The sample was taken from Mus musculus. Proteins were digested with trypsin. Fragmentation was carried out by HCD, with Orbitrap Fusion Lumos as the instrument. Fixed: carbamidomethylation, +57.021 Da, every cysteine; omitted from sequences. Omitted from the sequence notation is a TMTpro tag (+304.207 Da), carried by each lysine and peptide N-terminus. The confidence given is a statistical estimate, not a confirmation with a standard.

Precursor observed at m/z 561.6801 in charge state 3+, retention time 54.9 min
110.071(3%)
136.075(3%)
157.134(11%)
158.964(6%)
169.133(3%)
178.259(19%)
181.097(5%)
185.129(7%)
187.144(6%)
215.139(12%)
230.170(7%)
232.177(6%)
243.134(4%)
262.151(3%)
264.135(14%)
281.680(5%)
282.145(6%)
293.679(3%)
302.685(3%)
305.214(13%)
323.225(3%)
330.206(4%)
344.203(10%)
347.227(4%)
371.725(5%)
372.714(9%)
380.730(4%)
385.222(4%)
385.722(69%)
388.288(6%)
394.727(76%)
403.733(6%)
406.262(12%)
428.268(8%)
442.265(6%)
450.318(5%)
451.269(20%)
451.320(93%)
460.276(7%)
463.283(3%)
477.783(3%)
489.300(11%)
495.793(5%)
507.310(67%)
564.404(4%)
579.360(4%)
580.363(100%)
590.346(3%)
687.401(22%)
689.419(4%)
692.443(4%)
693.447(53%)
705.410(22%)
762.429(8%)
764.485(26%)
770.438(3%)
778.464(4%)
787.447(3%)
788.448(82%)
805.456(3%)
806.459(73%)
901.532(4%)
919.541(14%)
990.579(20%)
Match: TTPTTLALEK
How sure: 99%
Modified residues: only the fixed ones | Chemical formula: C63[13C]14H133N13[15N]4O23 | Calculated mass: 1682.0111 Da | Precursor error: +4.4 ppm | Share of listed intensity explained: 64% | Bonds covered: 8 of 9 | Species: Mus musculus | Precursor neutral mass: 1682.018 Da | Residues the ladder does not order: P3-T4
Fragment ions: 580.36 (y2); 451.32 (y1); 788.45 (b5-H2O); 806.46 (b5); 507.31 (b2); 693.45 (y3); 764.49 (y4); 687.40 (b4-H2O); 705.41 (b4); 990.58 (b7); 919.54 (b6); 305.21 (whole tag); 215.14 (int. TL); 406.26 (b1); 157.13 (int. LA-CO); 489.30 (b2-H2O); 185.13 (int. LA); 187.14 (int. TL-CO); 281.68 (y2-H2O^2); 243.13 (int. LE); 778.46 (a5); 901.53 (b6-H2O); 347.23 (y3^2)